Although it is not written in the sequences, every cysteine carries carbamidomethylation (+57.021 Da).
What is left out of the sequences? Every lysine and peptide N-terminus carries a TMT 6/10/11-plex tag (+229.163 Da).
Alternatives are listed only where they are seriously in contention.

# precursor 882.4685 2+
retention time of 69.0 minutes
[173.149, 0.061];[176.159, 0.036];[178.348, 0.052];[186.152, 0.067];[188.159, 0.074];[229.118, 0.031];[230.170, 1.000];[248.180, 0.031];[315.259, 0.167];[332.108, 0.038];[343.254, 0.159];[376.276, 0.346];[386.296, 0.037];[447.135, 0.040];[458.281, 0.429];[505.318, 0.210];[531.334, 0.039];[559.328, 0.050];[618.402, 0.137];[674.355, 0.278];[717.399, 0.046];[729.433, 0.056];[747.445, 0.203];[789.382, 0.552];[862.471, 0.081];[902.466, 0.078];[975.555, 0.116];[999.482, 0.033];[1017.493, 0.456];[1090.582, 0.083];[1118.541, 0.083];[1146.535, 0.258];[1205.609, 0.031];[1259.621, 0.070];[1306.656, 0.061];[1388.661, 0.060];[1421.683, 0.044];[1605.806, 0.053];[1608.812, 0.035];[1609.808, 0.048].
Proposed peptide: LDTDDLDEIEK
Match probability: 99%
Modified residues: only the fixed ones; Formula: C70[13C]8H128N14[15N]2O29; Share of listed intensity explained: 91%; Backbone bonds with an ion: 10 of 10; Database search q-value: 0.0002
Peak labels: [(229.118, "internal DL"), (230.170, "intact tag"), (315.259, "a1"), (332.108, "internal DTD"), (343.254, "b1"), (376.276, "y1"), (447.135, "internal DTDD"), (458.281, "b2"), (505.318, "y2"), (531.334, "a3"), (559.328, "b3"), (618.402, "y3"), (674.355, "b4"), (729.433, "y4-18"), (747.445, "y4"), (789.382, "b5"), (862.471, "y5"), (902.466, "b6"), (975.555, "y6"), (999.482, "b7-18"), (1017.493, "b7"), (1090.582, "y7"), (1118.541, "a8"), (1146.535, "b8"), (1205.609, "y8"), (1259.621, "b9"), (1306.656, "y9"), (1388.661, "b10"), (1421.683, "y10")]

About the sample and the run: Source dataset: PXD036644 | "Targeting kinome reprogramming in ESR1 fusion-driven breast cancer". Species listed for the study: Homo sapiens and Mus musculus. Sample conditions: material: patient-derived xenograft tumor; clinical group: ER-positive breast cancer; fraction: 05. Proteins were proteolysed with trypsin. Instrument used: LTQ Orbitrap. Fragmentation used: HCD.